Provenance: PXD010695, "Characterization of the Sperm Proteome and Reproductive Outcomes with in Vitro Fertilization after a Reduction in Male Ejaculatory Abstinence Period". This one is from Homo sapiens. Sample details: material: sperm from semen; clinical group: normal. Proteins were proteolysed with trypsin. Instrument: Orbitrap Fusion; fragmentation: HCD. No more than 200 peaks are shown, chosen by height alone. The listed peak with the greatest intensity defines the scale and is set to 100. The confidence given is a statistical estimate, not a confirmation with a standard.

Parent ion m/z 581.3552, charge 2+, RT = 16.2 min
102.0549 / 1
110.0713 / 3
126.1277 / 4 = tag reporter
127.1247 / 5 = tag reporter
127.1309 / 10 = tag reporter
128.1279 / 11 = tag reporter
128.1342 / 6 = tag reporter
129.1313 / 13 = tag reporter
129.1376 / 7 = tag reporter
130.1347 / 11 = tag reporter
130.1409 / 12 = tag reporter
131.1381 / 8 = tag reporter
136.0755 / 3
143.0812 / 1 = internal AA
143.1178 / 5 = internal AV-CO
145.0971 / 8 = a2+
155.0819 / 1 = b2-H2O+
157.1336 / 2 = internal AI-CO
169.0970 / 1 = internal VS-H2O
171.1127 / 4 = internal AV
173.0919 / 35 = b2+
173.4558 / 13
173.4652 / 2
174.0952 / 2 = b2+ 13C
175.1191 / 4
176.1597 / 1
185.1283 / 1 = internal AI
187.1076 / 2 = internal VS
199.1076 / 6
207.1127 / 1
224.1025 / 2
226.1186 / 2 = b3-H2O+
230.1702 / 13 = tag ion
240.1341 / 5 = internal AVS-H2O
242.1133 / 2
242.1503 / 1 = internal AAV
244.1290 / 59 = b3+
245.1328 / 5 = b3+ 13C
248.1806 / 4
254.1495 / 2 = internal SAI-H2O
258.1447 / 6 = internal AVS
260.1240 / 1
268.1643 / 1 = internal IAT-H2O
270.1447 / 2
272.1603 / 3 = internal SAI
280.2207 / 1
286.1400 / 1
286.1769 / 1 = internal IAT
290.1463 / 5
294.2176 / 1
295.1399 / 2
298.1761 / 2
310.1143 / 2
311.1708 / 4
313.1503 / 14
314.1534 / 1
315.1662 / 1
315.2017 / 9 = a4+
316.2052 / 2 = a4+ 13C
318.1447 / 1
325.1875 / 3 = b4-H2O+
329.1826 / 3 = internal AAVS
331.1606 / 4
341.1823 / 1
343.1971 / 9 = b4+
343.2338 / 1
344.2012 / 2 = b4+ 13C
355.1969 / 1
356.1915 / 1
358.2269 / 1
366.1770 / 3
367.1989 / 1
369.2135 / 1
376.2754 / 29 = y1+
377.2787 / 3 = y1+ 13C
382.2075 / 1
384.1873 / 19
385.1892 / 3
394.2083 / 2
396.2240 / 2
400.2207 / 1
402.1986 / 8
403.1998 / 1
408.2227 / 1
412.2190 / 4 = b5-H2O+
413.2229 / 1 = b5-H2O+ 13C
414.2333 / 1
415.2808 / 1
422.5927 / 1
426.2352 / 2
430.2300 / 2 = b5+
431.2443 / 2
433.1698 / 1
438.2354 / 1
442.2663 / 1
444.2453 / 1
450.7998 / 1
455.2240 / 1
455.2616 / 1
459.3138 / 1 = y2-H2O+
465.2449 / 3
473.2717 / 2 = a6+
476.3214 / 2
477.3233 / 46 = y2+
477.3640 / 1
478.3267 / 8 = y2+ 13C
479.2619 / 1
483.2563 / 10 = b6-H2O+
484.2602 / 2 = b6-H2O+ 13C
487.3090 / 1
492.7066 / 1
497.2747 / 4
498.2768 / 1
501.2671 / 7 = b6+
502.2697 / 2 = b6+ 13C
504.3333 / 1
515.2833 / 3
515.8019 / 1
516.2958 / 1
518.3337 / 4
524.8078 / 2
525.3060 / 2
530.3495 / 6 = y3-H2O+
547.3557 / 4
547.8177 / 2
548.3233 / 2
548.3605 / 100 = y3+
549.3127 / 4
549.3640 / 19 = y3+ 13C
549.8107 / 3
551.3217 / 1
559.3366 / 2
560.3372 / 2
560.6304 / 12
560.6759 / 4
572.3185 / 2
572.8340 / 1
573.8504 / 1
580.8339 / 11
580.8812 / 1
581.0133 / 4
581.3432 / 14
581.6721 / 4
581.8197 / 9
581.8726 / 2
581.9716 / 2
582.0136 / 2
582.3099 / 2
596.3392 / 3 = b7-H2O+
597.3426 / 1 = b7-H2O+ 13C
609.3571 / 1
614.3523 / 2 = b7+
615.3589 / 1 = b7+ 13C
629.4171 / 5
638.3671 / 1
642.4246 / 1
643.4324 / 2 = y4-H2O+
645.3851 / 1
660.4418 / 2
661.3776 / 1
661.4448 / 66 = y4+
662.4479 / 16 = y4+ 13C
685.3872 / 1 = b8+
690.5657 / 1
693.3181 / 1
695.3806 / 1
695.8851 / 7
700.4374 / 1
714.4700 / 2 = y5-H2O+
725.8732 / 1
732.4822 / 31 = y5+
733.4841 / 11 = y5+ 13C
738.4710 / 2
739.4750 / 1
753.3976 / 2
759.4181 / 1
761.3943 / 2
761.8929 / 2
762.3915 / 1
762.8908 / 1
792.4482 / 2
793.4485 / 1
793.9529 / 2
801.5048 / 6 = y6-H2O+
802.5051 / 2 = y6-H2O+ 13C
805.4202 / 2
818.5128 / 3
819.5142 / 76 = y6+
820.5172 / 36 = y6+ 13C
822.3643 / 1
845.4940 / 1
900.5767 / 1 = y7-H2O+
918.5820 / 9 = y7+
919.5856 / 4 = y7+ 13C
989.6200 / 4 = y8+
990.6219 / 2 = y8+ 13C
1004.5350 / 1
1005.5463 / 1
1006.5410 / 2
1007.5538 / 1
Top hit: TAAVSAIATK(tmt) 99%
Chemical formula: C48[13C]4H93N12[15N]O16
Calculated mass: 1160.6968 Da
Matched intensity: 71%
Cleavages seen: 8 of 9
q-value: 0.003
Source protein: Ketimine reductase mu-crystallin (CRYM, Q14894)